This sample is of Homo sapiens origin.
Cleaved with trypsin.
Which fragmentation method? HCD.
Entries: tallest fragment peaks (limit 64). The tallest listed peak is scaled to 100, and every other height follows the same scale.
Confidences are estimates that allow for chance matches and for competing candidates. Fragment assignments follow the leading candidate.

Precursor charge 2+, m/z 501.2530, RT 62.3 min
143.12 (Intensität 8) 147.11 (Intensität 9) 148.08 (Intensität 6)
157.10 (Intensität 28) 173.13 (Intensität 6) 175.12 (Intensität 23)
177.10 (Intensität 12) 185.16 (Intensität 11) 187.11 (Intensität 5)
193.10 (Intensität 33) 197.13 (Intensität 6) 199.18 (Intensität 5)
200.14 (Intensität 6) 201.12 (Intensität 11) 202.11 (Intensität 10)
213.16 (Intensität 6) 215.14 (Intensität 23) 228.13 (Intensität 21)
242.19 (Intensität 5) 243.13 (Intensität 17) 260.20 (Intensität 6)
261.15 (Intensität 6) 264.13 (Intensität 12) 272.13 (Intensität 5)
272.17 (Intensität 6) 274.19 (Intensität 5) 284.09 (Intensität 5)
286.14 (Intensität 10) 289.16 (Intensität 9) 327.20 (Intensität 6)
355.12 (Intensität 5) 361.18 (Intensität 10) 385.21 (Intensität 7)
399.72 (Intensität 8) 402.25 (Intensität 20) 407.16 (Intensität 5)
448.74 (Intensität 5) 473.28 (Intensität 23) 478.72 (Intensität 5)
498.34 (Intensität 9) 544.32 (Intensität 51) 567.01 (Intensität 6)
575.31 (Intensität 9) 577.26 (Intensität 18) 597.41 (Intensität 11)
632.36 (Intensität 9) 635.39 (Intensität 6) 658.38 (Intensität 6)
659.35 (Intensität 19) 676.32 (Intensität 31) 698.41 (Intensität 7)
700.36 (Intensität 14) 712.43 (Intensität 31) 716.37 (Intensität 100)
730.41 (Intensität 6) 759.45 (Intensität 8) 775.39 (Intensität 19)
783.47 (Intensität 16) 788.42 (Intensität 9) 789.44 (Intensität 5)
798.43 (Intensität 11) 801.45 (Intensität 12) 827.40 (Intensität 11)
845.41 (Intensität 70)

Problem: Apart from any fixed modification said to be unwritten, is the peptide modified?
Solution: Yes. Modification list: carbamylation on the N-terminus.

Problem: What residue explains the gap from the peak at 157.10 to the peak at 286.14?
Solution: The residue matching the gap of 129.04 is glutamate (E), residue mass 129.04.

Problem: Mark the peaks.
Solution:
175.12: y(1) +R
289.16: y(2) +N
402.25: y(3) +L
473.28: y(4) +A
544.32: y(5) +A
659.35: y(6) +D
716.37: y(7) +G
845.41: y(8) +E
157.10: b(1) +[Carbamyl]-L
286.14: b(2) +E
272.13: y(2)-NH3
200.14: internal LN-CO
228.13: internal LN

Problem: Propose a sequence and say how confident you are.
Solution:
1. [Carbamyl]-LEGDAALNR (confidence 99%)

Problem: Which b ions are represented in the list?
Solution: b1 and b2.

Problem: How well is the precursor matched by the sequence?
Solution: The calculated m/z comes out at 501.2542, for an error of -2.3 ppm.

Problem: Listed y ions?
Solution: y1, y2, y3, y4, y5, y6, y7 and y8.